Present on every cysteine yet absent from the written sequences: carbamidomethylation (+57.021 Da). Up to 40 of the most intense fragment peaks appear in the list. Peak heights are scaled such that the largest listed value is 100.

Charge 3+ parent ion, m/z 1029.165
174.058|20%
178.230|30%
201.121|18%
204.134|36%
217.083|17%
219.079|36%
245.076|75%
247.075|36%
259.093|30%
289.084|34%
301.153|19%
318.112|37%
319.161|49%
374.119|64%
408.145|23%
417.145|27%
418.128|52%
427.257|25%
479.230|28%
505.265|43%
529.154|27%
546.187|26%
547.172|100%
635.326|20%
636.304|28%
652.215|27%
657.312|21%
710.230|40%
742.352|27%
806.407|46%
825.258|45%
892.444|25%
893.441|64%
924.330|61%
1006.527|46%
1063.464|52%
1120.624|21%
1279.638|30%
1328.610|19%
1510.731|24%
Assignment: (+42.01)-MDEEYDVIVLGTGLTECILSGIMSVNGK
Posterior probability: 0.90
Modifications: acetylation on the N-terminus
Matched intensity: 39%
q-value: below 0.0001
Measured neutral mass: 3084.473 Da
Residues the ladder does not order: I8-L19, S20-I22, M23-N26, G27-K28
Peak identities:
204.134,y(2)
635.326,y(6)
892.444,y(9)
174.058,b(1)
289.084,b(2)
418.128,b(3)
547.172,b(4)
710.230,b(5)
825.258,b(6)
924.330,b(7)
301.153,y(3)-NH3
529.154,b(4)-H2O
374.119,int DEE
427.257,int DVIV

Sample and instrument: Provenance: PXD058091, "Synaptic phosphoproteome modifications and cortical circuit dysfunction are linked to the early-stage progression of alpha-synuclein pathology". This one is from Mus musculus. The sample: strain: C57; material: sensorimotor cortex homogenate; treatment: alpha-synuclein preformed fibrils; time: 3 months post-injection; extract: phosphopeptide enrichment (PolyMAC). Peptides were produced with trypsin as the protease. Precursors were fragmented using HCD; instrument: Orbitrap Fusion Lumos.